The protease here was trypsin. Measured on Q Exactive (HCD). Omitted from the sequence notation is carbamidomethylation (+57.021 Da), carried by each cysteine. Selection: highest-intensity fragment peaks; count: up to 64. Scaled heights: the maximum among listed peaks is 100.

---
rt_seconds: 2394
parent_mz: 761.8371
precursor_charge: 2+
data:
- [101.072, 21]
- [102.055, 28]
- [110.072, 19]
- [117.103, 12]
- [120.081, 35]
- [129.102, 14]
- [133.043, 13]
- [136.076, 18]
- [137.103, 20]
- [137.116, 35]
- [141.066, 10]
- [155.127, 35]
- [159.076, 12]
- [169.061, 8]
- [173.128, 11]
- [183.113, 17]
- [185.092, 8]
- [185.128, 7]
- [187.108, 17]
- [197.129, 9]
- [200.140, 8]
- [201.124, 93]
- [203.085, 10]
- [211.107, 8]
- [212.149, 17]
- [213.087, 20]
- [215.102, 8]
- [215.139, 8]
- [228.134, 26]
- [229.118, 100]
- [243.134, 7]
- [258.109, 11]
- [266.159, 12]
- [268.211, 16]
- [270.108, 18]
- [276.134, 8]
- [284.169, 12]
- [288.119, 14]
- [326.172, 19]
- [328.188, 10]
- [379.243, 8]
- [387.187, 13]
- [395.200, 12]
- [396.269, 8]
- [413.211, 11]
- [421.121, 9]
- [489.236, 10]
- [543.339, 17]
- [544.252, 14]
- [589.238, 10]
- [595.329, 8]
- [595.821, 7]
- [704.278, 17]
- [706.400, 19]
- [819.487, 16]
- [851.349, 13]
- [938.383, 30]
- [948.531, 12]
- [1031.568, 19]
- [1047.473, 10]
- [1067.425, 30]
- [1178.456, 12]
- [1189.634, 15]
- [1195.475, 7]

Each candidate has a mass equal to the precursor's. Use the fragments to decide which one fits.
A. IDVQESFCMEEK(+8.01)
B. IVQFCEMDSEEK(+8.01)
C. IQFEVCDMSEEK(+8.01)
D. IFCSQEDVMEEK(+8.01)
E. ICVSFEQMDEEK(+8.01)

A, that is, IDVQESFCMEEK(+8.01). b and y ions matched in the spectrum: 11 for A, 3 for B, 3 for C, 4 for D and 3 for E.

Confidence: very high
Peak labels: y1+ (155.127), y2+ (284.169), y3+ (413.211), y4+ (544.252), y5+ (704.278), y6+ (851.349), y7+ (938.383), y8+ (1067.425), y9+ (1195.475), b2+ (229.118), b3+ (328.188), y1-H2O+ (137.116), y2-H2O+ (266.159), y3-H2O+ (395.200), y9-NH3+ (1178.456), y9-H2O++ (589.238), b2-H2O+ (211.107), a2+ (201.124), int DV-CO (187.108), int VQ-CO (200.140), int DV (215.102), int VQ (228.134), int QE (258.109), int CME (421.121), imm. Q (101.072), imm. E (102.055), imm. F (120.081), imm. C(cam) (133.043)